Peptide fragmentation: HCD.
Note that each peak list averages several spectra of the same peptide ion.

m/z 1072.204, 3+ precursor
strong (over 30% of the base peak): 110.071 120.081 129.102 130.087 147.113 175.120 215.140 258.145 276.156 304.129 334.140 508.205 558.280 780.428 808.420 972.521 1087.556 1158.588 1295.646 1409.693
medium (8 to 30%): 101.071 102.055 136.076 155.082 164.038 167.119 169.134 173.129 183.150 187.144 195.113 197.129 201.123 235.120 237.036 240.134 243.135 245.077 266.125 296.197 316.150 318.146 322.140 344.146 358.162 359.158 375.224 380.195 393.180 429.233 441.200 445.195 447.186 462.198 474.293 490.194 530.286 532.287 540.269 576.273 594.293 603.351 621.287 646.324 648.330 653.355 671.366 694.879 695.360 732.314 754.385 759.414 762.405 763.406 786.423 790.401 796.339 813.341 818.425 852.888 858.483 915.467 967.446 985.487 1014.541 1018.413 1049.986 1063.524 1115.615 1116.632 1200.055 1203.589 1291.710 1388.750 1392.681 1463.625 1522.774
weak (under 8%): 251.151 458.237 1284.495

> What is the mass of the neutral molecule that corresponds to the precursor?
3213.590 Da = 3 × (m/z − 1.00728).

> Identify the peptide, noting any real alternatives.
LTVDELHPPIPGYEC(+162.05)PPNHQLVEVVEK
Confidence in the match: 99%

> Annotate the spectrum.
ion	m/z
imm H	110.071
y2-H2O	258.145
y1	147.113
b7	808.420
y1-H2O	129.102
y2	276.156
b5	558.280
b2	215.140
a7	780.428
y1-NH3	130.087
y3	375.224
b10	1115.615
imm Y	136.076
b5-H2O	540.269
a2	187.144
b2-H2O	197.129
y12	1388.750
internal PGYE	447.186
internal DEL	358.162
b6-H2O	653.355
internal VDE	344.146
b6	671.366
y9-NH3 2+	532.287
b4	429.233
y4	474.293
b10 isotope	1116.632
imm E	102.055
y12 2+	694.879
internal TVDE	445.195
y11	1291.710
internal PGY	318.146
b3-H2O	296.197
internal TVD	316.150
b7-H2O	790.401
a5	530.286
imm Q	101.071
internal DEL isotope	359.158
internal ELH	380.195

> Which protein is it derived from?
Acetylornithine deacetylase (argE, P23908), residues 293 to 319.